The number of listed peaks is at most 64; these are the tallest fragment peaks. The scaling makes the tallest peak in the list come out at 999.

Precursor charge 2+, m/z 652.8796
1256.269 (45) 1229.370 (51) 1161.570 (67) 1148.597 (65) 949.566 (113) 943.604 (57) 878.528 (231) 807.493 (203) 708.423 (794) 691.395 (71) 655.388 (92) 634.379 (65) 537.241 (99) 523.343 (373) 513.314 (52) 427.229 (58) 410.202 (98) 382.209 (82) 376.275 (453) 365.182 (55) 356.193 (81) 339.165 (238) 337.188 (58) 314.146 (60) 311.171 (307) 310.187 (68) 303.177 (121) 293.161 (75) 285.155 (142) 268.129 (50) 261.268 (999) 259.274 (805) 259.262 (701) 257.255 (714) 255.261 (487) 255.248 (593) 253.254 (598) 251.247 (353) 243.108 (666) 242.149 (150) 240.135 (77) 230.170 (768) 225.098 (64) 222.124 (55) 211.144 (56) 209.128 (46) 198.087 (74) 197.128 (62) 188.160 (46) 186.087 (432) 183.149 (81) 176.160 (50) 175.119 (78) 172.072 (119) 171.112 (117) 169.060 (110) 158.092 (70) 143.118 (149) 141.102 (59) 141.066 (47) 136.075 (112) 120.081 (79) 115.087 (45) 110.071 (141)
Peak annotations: y4 = 708.423 | cleaved tag = 230.170 | b3 = 243.108 | y1 = 376.275 | b2 = 186.087 | y2 = 523.343 | b4-NH3 = 339.165 | y6 = 878.528 | y5 = 807.493 | internal GLA = 242.149 | internal NGL = 285.155 | y7 = 949.566 | b2-NH3 = 169.060 | b5-NH3 = 410.202 | b4 = 356.193 | imm(F) = 120.081 | y4-NH3 = 691.395 | a2 = 158.092 | y3-NH3 = 634.379 | b3-H2O = 225.098 | b5 = 427.229
Interpretation: ANGLAAVGQFK[+229.1629]
Probability correct: 99%
Calculated mass: 1303.7451 Da
Mass error: -0.4 ppm
Intensity explained: 39%
Cleavages seen: 8 of 10
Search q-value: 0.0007
Source protein: Fructose-bisphosphate aldolase (MGAL_10B028849, A0A8B6BVI8)
Position in protein: 336-346
Measured neutral mass: 1303.745 Da
Residues the ladder does not order: A1-N2, G8-Q9

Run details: The sample derives from Mytilus galloprovincialis. The sample: run type: fraction series; material: hemocytes; tmt mix: 5 control and 5 Vibrio splendidus infected pools; fraction: high pH fraction 5. Digest: trypsin. Acquisition was done on LTQ Orbitrap Elite.